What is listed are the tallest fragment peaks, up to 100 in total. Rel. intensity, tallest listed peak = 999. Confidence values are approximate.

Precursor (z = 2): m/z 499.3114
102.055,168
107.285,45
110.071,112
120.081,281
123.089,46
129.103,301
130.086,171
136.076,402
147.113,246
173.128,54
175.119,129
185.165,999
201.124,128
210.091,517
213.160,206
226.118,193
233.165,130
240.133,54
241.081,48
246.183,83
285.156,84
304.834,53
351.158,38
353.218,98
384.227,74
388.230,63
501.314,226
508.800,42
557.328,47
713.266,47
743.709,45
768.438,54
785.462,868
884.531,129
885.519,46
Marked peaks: 175.119 is y1; 388.230 is y3; 501.314 is y4; 785.462 is y7; 884.531 is y8; 213.160 is b2; 384.227 is b4; 768.438 is y7-NH3; 185.165 is a2; 285.156 is internal GNL
Candidate: IVGNLIVNR (near certain, 99%)
Modified residues: none
Theoretical neutral mass: 996.6080 Da
Cleavages seen: 6 of 8
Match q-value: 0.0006
From protein: Transcriptional regulator MtlR (mtlR, P96574)
Location: 160-168
Organism: Bacillus subtilis
Observed mass: 996.608 Da
Residues the ladder does not order: G3-N4, V7-N8

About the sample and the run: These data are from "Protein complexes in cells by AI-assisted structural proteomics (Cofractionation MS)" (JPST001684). The sample originates from Bacillus subtilis subsp. subtilis str. 168. Recorded for this sample: strain: 168. Proteolysis was carried out with trypsin. Instrument of acquisition: Q Exactive.